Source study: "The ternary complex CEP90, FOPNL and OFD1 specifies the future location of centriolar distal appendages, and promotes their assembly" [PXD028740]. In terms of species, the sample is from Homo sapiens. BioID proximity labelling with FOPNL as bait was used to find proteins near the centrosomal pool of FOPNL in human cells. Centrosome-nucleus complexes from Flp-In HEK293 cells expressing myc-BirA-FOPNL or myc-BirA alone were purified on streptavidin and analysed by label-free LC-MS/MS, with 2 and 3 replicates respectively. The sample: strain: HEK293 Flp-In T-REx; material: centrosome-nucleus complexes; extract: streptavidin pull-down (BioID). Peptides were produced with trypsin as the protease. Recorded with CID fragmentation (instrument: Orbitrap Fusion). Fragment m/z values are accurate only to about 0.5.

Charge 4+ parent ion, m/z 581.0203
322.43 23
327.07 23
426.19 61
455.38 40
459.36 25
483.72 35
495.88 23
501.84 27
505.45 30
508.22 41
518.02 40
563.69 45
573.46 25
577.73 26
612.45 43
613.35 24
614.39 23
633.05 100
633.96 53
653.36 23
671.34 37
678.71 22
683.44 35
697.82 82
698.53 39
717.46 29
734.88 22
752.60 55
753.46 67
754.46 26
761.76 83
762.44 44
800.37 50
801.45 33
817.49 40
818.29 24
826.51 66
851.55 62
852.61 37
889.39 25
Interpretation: LHGM[Oxidation]SEEQETEAFVEEPSKK, fairly high, 85%
Theoretical neutral mass: 2320.0529 Da
Explained intensity: 39%
Cleavages seen: 8 of 19
Protein's organism: Homo sapiens
Peptide ends: one end was not made by the enzyme
Order not shown by the fragments: L1-M4, S5-E6, T10-F13, P17-K20
Ion assignments: 455.38 [b4] | 459.36 [y4] | 508.22 [y13^3] | 573.46 [y10-H2O^2] | 633.05 [y11^2] | 653.36 [b6-H2O] | 671.34 [b6] | 697.82 [y12^2] | 717.46 [y6] | 753.46 [b13^2] | 761.76 [y13^2] | 800.37 [b7] | 801.45 [b7 isotope]